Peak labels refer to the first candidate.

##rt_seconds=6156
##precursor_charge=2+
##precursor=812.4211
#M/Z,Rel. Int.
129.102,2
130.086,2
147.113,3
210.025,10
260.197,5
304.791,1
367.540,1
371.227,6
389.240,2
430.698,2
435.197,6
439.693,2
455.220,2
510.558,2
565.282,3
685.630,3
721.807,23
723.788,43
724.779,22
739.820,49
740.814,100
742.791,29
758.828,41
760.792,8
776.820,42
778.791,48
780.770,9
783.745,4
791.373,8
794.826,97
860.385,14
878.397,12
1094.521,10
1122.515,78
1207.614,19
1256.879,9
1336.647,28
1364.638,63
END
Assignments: {"y1-H2O": 129.10, "y1-NH3": 130.09, "y1": 147.11, "y2": 260.20, "y3-H2O": 371.23, "y3": 389.24, "b7-H2O++": 430.70, "b3": 435.20, "b6": 791.37, "b7-H2O": 860.39, "b7": 878.40, "a9": 1094.52, "b9": 1122.52, "a11": 1336.65, "b11": 1364.64}
What it could be:
1. RYDLENSPFIELK | 99%
Mass error: -1.7 ppm
Matched intensity: 30%
Bonds covered: 7 of 12
Source protein: Phospholipid/glycerol acyltransferase domain-containing protein (CHLRE_05g248150v5, A0A2K3DS05)
Location: 17-29

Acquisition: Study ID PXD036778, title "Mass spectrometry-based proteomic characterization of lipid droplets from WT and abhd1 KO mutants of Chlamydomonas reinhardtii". Sample: Chlamydomonas reinhardtii. enzyme=trypsin. Tandem mass spectra were obtained on Q Exactive HF.